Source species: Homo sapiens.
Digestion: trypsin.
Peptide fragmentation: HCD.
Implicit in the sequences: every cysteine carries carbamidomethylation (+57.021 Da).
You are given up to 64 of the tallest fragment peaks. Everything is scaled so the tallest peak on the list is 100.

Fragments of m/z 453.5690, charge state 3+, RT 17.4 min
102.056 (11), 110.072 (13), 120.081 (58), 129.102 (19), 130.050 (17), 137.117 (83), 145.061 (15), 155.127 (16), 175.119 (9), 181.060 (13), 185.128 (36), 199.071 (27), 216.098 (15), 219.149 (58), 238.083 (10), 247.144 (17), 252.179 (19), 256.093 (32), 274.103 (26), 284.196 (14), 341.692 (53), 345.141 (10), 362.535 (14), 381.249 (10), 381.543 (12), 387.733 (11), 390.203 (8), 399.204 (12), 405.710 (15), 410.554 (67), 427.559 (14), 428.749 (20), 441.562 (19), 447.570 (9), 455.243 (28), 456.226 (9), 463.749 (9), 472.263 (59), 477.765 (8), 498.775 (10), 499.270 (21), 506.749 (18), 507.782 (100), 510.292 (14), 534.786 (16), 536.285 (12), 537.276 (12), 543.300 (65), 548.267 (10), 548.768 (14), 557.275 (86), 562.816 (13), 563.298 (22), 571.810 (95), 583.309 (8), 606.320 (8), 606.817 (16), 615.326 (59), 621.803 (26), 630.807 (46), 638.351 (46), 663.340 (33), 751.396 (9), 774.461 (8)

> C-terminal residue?
Arginine, written R.

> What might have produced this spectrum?
[Acetyl]-SSGAASGTGRGRPR (prob. 99%)

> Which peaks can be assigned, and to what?
a1	102.056
b1	130.050
y1	175.119
b2-H2O	199.071
int(SGA)	216.098
b3-H2O	256.093
b3	274.103
b4	345.141
y11^3	362.535
y12^3	381.543
y13^3	410.554
y8^2	428.749
y9-NH3^2	463.749
y9^2	472.263
y10-H2O^2	498.775
y10-NH3^2	499.270
y10^2	507.782
y11-NH3^2	534.786
y11^2	543.300
y12-NH3^2	563.298
y12^2	571.810
y13-H2O^2	606.320
y13-NH3^2	606.817
y13^2	615.326